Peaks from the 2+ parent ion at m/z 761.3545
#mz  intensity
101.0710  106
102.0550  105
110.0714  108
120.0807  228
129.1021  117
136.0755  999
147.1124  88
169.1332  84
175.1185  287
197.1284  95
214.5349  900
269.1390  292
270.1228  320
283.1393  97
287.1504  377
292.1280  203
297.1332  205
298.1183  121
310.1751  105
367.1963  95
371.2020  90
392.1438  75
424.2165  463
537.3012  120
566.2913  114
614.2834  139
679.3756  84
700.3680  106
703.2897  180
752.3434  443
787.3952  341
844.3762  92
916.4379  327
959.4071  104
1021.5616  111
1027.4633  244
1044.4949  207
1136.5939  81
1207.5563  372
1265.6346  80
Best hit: QWYQESYLGGYK
Probability: 99%
Modified residues: none | Mass error: +0.6 ppm | Share of listed intensity explained: 59% | Bond coverage: 10 of 11 | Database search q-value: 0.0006 | Measured neutral mass: 1520.694 Da | Order not fixed by the main ion series: Q1-W2
Fragment annotation:
ion	m/z
y1 +K	147.1124
y2 +Y	310.1751
y3 +G	367.1963
y4 +G	424.2165
y5 +L	537.3012
y6 +Y	700.3680
y7 +S	787.3952
y8 +E	916.4379
y9 +Q	1044.4949
y10 +Y	1207.5563
y1-H2O	129.1021
y9-NH3	1027.4633
b2-H2O	297.1332
b2-NH3	298.1183
a1	101.0710
a2	287.1504
prec-H2O++	752.3434
int(YQ)	292.1280
E immonium	102.0550
Y immonium	136.0755

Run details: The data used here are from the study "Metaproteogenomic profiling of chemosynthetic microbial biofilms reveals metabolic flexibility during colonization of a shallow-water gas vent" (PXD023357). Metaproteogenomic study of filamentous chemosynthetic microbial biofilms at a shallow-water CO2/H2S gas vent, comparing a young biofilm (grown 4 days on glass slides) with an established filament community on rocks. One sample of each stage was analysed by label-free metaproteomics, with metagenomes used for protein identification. Sample details: organism: microbial mat metagenome (Epsilon- and Gammaproteobacteria); material: filamentous microbial biofilm; setting: shallow-water marine gas vent, about 3 m depth; extract: total protein, Laemmli buffer and urea, in-gel trypsin digest; method: label-free nanoLC-MS/MS, C18, Q Exactive HF, data-dependent acquisition. The proteins were cleaved with trypsin.